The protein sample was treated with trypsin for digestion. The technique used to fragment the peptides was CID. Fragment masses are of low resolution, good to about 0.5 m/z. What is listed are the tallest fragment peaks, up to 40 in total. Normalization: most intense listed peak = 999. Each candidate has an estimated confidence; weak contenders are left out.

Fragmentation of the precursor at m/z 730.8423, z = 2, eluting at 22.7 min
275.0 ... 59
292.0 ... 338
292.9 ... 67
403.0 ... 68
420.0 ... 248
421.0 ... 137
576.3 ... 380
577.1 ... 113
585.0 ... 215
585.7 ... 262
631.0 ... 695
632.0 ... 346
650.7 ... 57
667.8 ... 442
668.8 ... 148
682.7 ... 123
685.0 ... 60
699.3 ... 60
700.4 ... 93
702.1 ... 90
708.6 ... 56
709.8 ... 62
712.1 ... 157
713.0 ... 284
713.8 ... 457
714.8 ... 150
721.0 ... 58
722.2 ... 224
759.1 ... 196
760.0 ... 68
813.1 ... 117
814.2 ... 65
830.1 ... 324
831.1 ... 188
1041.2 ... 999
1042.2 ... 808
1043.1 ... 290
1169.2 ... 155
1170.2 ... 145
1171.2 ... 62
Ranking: {"YQQPNAQPTEER": "90%"}
Chemical formula: C61H93N19O23
Matched intensity: 50%
Backbone bonds with an ion: 4 of 11
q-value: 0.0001
Order not fixed by the main ion series: Y1-Q2, P4-N5, Q7-R12
Interpreted peaks:
275.0: b(2)-NH3
292.0: b(2)
403.0: b(3)-NH3
420.0: b(3)
585.0: y(10)^2
631.0: y(5) or b(5)
685.0: b(6)-NH3
702.1: b(6)
759.1: y(6)
760.0: y(6)+i
813.1: b(7)-NH3 or y(7)-NH3
830.1: y(7)
831.1: y(7)+i
1041.2: y(9)
1042.2: y(9)+i